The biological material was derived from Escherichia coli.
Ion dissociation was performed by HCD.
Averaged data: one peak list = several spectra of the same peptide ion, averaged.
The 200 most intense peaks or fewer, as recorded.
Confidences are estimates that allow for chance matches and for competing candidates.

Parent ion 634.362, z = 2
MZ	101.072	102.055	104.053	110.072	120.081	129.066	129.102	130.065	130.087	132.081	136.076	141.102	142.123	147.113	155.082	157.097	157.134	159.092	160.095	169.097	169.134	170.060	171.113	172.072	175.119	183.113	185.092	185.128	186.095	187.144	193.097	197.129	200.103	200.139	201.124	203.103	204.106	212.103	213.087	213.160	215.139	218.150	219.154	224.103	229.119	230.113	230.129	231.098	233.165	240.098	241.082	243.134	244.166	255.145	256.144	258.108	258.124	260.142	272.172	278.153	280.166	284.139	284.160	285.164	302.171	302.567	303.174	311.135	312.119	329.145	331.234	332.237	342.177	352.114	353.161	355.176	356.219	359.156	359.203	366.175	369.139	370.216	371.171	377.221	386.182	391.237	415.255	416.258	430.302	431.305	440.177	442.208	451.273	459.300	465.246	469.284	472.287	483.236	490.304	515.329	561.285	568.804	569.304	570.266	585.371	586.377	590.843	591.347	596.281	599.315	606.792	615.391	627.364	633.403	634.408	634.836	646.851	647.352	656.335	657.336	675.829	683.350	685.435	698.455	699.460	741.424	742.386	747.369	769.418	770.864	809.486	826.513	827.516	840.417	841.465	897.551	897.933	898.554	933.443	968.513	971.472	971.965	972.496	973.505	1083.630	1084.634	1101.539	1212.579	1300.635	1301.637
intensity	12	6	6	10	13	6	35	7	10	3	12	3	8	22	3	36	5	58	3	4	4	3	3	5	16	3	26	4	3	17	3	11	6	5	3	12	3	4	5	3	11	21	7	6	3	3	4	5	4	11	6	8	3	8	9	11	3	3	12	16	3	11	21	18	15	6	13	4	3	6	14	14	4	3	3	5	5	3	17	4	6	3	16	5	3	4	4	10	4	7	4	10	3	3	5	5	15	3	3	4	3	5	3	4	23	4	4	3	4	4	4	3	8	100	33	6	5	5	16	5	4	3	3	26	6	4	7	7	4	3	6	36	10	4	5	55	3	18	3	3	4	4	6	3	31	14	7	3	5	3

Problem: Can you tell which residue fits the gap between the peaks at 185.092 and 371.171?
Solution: Measured gap 186.079 versus residue mass 186.079: a match to tryptophan (W).

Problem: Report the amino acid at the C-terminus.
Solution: Arginine, i.e. R.

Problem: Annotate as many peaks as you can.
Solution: 175.12 -> y1 +R | 272.17 -> y2 +P | 359.20 -> y3 +S | 472.29 -> y4 +L | 585.37 -> y5 +L | 698.46 -> y6 +L | 826.51 -> y7 +Q | 897.55 -> y8 +A | 1083.63 -> y9 +W | 590.84 -> y10 2+ +P | 185.09 -> b2 +SP | 371.17 -> b3 +W | 442.21 -> b4 +A | 570.27 -> b5 +Q | 683.35 -> b6 +L | 255.15 -> y2-NH3 | 342.18 -> y3-NH3 | 809.49 -> y7-NH3 | 353.16 -> b3-H2O | 157.10 -> a2 | 355.18 -> int. PWA | 386.18 -> int. WAQ | 483.24 -> int. PWAQ | 101.07 -> imm(Q) | 159.09 -> imm(W) | 160.10 -> imm(W) isotope | 186.10 -> b2 isotope | 586.38 -> y5 isotope | 591.35 -> y10 2+ isotope | 699.46 -> y6 isotope | 827.52 -> y7 isotope | 898.55 -> y8 isotope | 1084.63 -> y9 isotope

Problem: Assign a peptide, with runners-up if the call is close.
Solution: SPWAQLLLSPR (confidence 0.99)

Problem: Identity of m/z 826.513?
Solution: At m/z 826.513: y7, corresponding to the last 7 residues (QLLLSPR), charge 1+.

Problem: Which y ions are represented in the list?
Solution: y1, y2, y3, y4, y5, y6, y7, y8, y9 and y10.